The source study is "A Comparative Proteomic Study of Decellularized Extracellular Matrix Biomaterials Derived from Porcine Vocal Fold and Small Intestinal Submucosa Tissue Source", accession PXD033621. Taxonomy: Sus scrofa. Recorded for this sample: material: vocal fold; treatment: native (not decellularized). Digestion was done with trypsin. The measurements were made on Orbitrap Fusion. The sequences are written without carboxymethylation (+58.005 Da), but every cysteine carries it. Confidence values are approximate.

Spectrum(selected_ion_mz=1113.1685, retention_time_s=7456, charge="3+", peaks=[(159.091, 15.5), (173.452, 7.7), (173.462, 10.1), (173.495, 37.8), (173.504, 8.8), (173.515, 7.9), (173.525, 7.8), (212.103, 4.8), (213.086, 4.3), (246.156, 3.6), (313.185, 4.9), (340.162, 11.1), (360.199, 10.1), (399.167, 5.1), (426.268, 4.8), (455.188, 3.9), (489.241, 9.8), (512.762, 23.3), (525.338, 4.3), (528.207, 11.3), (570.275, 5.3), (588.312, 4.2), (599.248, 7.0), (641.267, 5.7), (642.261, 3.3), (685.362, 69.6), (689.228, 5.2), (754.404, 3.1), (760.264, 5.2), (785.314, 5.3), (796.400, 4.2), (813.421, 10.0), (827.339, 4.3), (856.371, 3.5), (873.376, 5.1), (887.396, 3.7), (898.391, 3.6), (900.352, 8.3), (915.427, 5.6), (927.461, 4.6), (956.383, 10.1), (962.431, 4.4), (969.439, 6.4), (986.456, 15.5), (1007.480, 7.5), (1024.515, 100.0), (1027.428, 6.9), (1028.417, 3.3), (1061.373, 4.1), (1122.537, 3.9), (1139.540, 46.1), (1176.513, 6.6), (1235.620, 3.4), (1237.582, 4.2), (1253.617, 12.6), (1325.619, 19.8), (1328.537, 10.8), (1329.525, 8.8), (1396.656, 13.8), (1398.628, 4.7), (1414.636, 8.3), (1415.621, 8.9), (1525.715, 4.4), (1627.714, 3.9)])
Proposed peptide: ALGALVDNCAPGLCPDWEAWDPNQPVENAR (confidence 99%)
Calculated mass: 3336.4816 Da | Precursor mass error: +0.6 ppm | Explained intensity: 71% | Bond coverage: 20 of 29 | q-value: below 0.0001 | Measured neutral mass: 3336.484 Da | Order taken from the database: A1-A4, D7-N8, P11-L13, P15-W17, A29-R30
Matched peaks: 159.091 -> immonium W; 212.103 -> PN internal; 213.086 -> PD internal; 246.156 -> y2; 313.185 -> b4; 340.162 -> PNQ internal; 360.199 -> y3; 399.167 -> PDW internal; 426.268 -> b5; 455.188 -> DPNQ internal; 489.241 -> y4; 512.762 -> y9^2+; 525.338 -> b6; 528.207 -> PDWE internal; 570.275 -> y10^2+; 588.312 -> y5; 599.248 -> PDWEA internal; 685.362 -> y6; 754.404 -> b8; 796.400 -> y7-NH3; 813.421 -> y7; 898.391 -> b9-NH3; 915.427 -> b9; 927.461 -> y8; 962.431 -> y16^2+; 969.439 -> b10-NH3; 986.456 -> b10; 1007.480 -> y9-NH3; 1024.515 -> y9; 1139.540 -> y10; 1176.513 -> y20^2+; 1235.620 -> b13-H2O; 1253.617 -> b13; 1325.619 -> y11; 1396.656 -> y12; 1414.636 -> b14; 1525.715 -> y13